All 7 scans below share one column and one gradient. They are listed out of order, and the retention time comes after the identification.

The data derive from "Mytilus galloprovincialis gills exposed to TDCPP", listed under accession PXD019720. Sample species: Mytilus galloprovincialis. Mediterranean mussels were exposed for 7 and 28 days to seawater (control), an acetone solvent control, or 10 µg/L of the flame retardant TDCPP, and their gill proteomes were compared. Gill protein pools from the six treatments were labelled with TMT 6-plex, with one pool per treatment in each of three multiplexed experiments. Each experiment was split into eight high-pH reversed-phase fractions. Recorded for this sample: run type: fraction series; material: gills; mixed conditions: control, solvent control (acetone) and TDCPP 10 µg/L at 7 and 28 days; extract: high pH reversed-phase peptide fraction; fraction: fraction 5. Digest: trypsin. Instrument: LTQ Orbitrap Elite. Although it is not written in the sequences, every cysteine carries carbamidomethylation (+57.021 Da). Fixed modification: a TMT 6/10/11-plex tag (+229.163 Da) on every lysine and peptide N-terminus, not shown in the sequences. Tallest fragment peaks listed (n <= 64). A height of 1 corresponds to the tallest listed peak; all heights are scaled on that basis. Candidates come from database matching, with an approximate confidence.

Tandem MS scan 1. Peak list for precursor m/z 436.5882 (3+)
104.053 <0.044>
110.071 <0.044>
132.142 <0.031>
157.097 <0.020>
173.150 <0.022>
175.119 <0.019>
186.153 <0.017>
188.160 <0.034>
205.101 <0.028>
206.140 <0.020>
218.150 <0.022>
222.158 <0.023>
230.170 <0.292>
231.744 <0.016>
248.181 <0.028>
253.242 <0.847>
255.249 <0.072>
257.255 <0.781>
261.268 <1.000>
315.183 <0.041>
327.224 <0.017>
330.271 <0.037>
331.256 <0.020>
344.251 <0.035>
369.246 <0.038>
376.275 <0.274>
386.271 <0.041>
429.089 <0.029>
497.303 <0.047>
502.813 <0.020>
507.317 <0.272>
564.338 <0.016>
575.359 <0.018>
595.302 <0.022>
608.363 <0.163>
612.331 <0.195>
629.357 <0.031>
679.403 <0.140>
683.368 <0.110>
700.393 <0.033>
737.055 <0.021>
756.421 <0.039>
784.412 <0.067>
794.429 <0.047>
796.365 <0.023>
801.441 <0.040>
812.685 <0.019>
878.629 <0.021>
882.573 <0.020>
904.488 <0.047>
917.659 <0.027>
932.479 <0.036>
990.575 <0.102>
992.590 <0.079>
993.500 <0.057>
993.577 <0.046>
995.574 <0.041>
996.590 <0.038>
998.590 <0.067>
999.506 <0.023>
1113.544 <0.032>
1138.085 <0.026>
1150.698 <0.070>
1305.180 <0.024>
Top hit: RQDATMK
Confidence: 0.99
Competing matches: none in contention
Peak labels: y1 = 376.275, y2 = 507.317, y3 = 608.363, y4 = 679.403, y5 = 794.429, b1 = 386.271, b3 = 629.357, b3^2 = 315.183, b4 = 700.393, b5 = 801.441, b6 = 932.479, b2-NH3 = 497.303, b3-NH3 = 612.331, b4-NH3 = 683.368, b5-NH3 = 784.412, a6 = 904.488, M immonium = 104.053, tag ion = 230.170
Eluted at 31.9 min

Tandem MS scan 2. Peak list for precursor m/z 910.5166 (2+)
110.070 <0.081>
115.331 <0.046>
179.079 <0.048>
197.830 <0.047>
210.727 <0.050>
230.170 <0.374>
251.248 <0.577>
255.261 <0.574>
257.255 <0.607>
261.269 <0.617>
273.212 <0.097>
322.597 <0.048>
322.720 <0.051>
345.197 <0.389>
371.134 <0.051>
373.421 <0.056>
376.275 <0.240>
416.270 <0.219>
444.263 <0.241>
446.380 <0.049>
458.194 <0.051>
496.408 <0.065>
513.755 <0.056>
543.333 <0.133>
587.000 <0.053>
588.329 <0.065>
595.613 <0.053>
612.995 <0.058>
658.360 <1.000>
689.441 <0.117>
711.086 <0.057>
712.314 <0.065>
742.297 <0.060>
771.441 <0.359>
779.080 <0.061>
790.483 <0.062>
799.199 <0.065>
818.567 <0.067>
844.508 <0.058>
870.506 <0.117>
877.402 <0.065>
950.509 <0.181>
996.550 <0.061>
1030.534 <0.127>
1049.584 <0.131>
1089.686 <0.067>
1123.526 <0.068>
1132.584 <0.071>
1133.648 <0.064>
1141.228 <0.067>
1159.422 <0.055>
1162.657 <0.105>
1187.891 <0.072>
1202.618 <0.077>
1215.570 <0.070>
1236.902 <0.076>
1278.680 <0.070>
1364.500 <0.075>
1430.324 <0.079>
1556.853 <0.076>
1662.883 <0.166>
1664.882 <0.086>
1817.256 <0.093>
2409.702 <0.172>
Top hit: DVVDIVCTALEK
Confidence: 0.99
Competing matches: none in contention
Peak labels: y1 = 376.275, y4 = 689.441, y5 = 790.483, y6 = 950.509, y7 = 1049.584, y8 = 1162.657, b1 = 345.197, b2 = 444.263, b3 = 543.333, b4 = 658.360, b5 = 771.441, b6 = 870.506, b7 = 1030.534, b9 = 1202.618, a2 = 416.270, tag ion = 230.170
Eluted at 195.2 min

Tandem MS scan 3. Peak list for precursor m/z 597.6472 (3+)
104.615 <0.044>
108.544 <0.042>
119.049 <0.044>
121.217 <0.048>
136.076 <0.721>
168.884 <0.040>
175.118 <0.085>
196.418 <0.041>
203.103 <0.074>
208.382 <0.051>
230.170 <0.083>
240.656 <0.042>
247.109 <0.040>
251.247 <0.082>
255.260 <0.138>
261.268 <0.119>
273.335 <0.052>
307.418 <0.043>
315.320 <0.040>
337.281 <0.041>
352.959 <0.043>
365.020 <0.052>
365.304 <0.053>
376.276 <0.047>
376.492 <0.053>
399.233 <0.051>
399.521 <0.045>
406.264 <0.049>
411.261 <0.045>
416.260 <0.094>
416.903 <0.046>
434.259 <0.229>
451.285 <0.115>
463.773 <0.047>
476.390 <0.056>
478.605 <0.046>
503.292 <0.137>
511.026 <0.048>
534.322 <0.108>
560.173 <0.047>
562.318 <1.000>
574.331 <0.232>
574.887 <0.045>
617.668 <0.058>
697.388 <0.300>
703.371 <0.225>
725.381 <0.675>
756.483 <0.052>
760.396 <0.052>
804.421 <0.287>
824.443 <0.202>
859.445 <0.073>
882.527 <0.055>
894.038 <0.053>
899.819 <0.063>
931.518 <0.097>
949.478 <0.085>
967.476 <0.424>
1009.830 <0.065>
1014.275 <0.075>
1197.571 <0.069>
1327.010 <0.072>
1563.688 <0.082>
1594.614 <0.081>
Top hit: GFQYVYTEASGAIR
Confidence: 0.99
Competing matches: none in contention
Peak labels: y1 = 175.118, y4 = 416.260, y5 = 503.292, y6 = 574.331, y7 = 703.371, y8 = 804.421, y9 = 967.476, b2 = 434.259, b3 = 562.318, b4 = 725.381, b5 = 824.443, y4-NH3 = 399.233, y9-H2O = 949.478, a2 = 406.264, a3 = 534.322, a4 = 697.388, Y immonium = 136.076, tag ion = 230.170
Eluted at 145.0 min

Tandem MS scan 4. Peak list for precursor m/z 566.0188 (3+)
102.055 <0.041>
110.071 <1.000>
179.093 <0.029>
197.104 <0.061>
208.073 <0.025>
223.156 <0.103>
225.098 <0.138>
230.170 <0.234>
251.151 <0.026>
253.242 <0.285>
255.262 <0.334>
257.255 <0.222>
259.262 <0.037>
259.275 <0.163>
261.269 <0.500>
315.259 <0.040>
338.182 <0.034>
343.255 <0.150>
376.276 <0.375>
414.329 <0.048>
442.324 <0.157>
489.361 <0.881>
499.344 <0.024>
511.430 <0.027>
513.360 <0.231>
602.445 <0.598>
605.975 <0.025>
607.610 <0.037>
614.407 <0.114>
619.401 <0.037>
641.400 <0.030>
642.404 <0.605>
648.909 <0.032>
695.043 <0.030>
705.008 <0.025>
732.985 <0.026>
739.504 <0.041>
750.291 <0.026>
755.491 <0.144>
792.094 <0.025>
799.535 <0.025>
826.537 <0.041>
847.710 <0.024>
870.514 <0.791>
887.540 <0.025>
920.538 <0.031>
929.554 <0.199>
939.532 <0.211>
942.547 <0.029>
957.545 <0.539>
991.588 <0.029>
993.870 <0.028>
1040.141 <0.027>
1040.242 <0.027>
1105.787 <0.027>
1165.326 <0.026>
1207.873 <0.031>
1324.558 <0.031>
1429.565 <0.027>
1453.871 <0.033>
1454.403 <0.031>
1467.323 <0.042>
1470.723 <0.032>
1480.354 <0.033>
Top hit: LVAELDSHILK
Confidence: 0.99
Competing matches: none in contention
Peak labels: y1 = 376.276, y2 = 489.361, y3 = 602.445, y4 = 739.504, y5 = 826.537, b1 = 343.255, b2 = 442.324, b3 = 513.360, b4 = 642.404, b5 = 755.491, b6 = 870.514, b7 = 957.545, b7-H2O = 939.532, a1 = 315.259, a2 = 414.329, a4 = 614.407, a7 = 929.554, int SH-CO = 197.104, int HI-CO = 223.156, int SH = 225.098, int HI = 251.151, int SHI = 338.182, E immonium = 102.055, H immonium = 110.071, tag ion = 230.170
Eluted at 143.2 min

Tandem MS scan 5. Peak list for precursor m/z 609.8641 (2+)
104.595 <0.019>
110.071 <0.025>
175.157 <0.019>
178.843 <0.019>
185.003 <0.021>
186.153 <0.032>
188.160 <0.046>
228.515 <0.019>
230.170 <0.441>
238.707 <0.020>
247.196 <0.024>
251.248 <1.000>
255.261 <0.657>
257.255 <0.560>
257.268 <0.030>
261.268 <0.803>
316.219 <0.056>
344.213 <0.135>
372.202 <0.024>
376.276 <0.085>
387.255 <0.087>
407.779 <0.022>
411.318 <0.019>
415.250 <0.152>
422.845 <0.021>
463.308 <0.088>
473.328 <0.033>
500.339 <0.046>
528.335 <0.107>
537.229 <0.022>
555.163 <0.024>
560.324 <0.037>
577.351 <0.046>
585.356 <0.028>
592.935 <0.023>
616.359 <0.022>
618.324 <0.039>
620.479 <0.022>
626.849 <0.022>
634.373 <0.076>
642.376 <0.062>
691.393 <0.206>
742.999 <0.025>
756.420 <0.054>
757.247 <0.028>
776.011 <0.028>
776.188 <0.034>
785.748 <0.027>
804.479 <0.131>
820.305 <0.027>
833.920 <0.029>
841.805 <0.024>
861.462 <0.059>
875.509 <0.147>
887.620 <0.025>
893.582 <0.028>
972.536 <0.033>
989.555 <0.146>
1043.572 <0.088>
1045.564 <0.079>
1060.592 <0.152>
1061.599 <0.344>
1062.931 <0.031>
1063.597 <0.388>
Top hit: NALGGNSK
Confidence: 0.99
Competing matches: none in contention
Peak labels: y1 = 376.276, y2 = 463.308, y3 = 577.351, y4 = 634.373, y5 = 691.393, y6 = 804.479, y7 = 875.509, b1 = 344.213, b2 = 415.250, b3 = 528.335, b4 = 585.356, b5 = 642.376, b6 = 756.420, y3-NH3 = 560.324, y4-H2O = 616.359, a1 = 316.219, a2 = 387.255, a3 = 500.339, tag ion = 230.170
Eluted at 50.6 min

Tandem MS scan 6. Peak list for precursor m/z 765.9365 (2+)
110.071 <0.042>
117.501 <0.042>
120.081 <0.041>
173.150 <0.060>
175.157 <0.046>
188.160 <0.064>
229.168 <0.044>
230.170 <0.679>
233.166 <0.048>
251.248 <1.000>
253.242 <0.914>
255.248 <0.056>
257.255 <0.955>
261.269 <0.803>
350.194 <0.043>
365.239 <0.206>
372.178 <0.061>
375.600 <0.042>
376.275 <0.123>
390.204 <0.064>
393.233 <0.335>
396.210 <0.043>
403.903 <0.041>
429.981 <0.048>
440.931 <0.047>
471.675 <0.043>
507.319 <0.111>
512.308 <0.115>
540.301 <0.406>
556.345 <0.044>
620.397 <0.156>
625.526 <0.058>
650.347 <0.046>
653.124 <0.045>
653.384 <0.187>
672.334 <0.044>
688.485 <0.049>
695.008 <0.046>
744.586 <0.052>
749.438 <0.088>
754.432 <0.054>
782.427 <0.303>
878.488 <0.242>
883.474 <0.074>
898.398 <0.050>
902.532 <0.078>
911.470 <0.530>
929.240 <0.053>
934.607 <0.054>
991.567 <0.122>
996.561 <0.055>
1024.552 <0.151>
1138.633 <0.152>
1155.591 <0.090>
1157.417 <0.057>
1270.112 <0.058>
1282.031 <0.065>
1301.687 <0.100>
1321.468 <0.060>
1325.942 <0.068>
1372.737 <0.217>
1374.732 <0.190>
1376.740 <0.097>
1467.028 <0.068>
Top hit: YFIEEIMK
Confidence: 0.99
Competing matches: none in contention
Peak labels: y1 = 376.275, y2 = 507.319, y3 = 620.397, y4 = 749.438, y5 = 878.488, y6 = 991.567, y7 = 1138.633, b1 = 393.233, b2 = 540.301, b3 = 653.384, b4 = 782.427, b5 = 911.470, b6 = 1024.552, b7 = 1155.591, a1 = 365.239, a2 = 512.308, a4 = 754.432, a5 = 883.474, a6 = 996.561, int IEE = 372.178, int FIE = 390.204, F immonium = 120.081, tag ion = 230.170
Eluted at 175.6 min

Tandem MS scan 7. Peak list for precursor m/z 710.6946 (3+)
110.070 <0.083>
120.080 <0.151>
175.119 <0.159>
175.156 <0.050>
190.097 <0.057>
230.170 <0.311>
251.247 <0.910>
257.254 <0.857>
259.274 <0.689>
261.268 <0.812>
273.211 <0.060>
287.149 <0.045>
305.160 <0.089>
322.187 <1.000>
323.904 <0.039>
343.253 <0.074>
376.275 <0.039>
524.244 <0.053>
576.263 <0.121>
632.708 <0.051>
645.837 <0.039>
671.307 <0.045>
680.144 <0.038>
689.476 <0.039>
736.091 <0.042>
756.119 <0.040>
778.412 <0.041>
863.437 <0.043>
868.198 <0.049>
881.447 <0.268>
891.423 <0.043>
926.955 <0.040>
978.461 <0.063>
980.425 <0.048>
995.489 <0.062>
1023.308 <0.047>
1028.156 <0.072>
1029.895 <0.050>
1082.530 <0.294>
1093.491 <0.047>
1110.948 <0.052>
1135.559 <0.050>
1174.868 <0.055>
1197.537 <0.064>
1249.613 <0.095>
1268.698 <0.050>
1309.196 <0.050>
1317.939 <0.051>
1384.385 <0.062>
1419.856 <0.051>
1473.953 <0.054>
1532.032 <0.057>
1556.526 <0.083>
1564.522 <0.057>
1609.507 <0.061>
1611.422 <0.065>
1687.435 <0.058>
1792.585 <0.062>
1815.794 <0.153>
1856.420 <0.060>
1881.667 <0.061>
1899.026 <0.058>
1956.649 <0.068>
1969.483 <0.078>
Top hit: ACDKDSNPLFSDFR
Confidence: 0.99
Competing matches: none in contention
Peak labels: y1 = 175.119, y2 = 322.187, y4 = 524.244, y5 = 671.307, y7 = 881.447, y8 = 995.489, y9 = 1082.530, y10 = 1197.537, b3 = 576.263, b6 = 1135.559, b7 = 1249.613, y2-NH3 = 305.160, y7-H2O = 863.437, y8-NH3 = 978.461, a1 = 273.211, F immonium = 120.080, tag ion = 230.170
Eluted at 125.6 min